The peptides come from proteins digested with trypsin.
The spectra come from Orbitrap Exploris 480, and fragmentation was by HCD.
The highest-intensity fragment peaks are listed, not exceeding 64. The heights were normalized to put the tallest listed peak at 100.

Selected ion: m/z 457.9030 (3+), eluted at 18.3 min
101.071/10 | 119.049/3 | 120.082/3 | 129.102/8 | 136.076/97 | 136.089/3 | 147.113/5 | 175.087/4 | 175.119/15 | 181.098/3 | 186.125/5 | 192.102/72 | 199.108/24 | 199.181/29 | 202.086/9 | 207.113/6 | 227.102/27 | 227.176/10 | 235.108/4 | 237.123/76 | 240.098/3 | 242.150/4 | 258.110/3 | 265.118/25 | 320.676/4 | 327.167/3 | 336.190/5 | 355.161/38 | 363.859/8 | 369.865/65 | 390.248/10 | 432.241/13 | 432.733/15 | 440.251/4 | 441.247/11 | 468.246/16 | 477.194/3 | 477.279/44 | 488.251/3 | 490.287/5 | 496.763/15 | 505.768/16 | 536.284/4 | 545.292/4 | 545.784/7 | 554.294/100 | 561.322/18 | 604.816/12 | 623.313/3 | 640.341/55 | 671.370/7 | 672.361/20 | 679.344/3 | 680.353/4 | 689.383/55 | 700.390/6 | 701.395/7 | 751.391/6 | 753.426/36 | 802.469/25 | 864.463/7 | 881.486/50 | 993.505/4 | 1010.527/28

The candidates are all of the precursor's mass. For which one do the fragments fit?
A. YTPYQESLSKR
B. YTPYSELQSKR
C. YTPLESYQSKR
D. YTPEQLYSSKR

Choice D, YTPEQLYSSKR. The b and y ion matches total 7 for A, 7 for B, 7 for C and 13 for D.

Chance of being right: 0.99
Explained peaks:
Imm-Q: 101.071
Imm-Y: 136.076
y1: 175.119
int TP-18: 181.098
int TP: 199.108
int PE: 227.102
a2: 237.123
int EQ-18: 240.098
int QL: 242.150
int EQ: 258.110
b2: 265.118
y5^2: 320.676
int PEQ: 355.161
y9^3: 369.865
y3: 390.248
y7-18^2: 432.241
y7-17^2: 432.733
y7^2: 441.247
int PEQL: 468.246
y4: 477.279
y8-18^2: 496.763
y8^2: 505.768
y9-18^2: 545.292
y9-17^2: 545.784
y9^2: 554.294
y10^2: 604.816
y5-17: 623.313
y5: 640.341
y6: 753.426
y7-17: 864.463
y7: 881.486
y8-17: 993.505
y8: 1010.527
Probable second peptide in the scan: ILQATLEK (2+), giving y1 147.113, b2 227.176, y4 490.287, y5 561.322, y6 689.383, y7 802.469